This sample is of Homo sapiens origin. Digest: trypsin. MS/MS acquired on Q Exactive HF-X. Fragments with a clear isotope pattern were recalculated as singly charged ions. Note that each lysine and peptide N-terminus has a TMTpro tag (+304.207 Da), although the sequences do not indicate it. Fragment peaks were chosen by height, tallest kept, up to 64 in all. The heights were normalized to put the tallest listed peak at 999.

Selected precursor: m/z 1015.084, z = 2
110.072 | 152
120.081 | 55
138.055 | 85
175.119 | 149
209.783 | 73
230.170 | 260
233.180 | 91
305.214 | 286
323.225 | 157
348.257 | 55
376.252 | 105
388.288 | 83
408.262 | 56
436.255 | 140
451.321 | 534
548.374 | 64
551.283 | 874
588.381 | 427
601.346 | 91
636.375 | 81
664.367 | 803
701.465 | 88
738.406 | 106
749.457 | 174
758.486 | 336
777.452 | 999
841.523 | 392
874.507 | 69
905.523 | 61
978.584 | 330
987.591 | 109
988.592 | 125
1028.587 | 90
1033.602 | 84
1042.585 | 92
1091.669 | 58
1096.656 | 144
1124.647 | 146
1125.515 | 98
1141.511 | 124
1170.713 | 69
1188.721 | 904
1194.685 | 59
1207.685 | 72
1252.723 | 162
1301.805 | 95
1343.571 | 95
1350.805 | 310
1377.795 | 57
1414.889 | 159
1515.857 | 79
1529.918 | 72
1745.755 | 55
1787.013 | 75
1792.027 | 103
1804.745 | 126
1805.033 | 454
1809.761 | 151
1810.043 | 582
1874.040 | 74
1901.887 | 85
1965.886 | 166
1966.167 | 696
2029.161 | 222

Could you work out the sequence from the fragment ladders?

Precursor m/z 1015.084, charge 2+, neutral mass 2028.153 Da.

The y series goes from the C-terminus, and its starting value is water plus a proton (19.018):
y1 451.321: +432.303 = K(+304.21)
y2 588.381: +137.060 = H
y3 701.465: +113.084 = L/I
y4 758.486: +57.021 = G
y5 905.523: +147.037 = M(+15.99)
y6 1042.585: +137.062 = H
y8 1252.723: +210.138 = a gap, perhaps L/I + P
What is left from the last y ion to MH+: 776.44 = a gap of unknown composition

b ladder from the N-terminus, baseline proton = 1.007:
b1 436.255: +435.248 = M with the terminal +304.21
b2 551.283: +115.028 = D
b3 664.367: +113.084 = L/I
b4 777.452: +113.085 = L/I
b5 874.507: +97.055 = P
b6 987.591: +113.084 = L/I
b7 1124.647: +137.056 = H

The sequence assigned to this spectrum is MDLLPLHM[+15.9949]GLHK, and its computed mass is 2028.151 Da. The steps do not tell L from I, so the letters chosen there are not shown by the ladders.

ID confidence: near certain, 99%
Peak annotations: 110.072 imm. H, 305.214 intact tag, 408.262 a_1, 436.255 b_1, 451.321 y_1, 551.283 b_2, 588.381 y_2, 636.375 a_3, 664.367 b_3, 701.465 y_3, 749.457 a_4, 758.486 y_4, 777.452 b_4, 841.523 y_5-CH4SO, 874.507 b_5, 905.523 y_5, 978.584 y_6-CH4SO, 987.591 b_6, 988.592 b_6 isotope, 1042.585 y_6, 1091.669 y_7-CH4SO, 1096.656 a_7, 1124.647 b_7, 1188.721 y_8-CH4SO, 1207.685 b_8-CH4SO, 1252.723 y_8, 1301.805 y_9-CH4SO, 1377.795 b_10-CH4SO, 1414.889 y_10-CH4SO, 1529.918 y_11-CH4SO, 2029.161 parent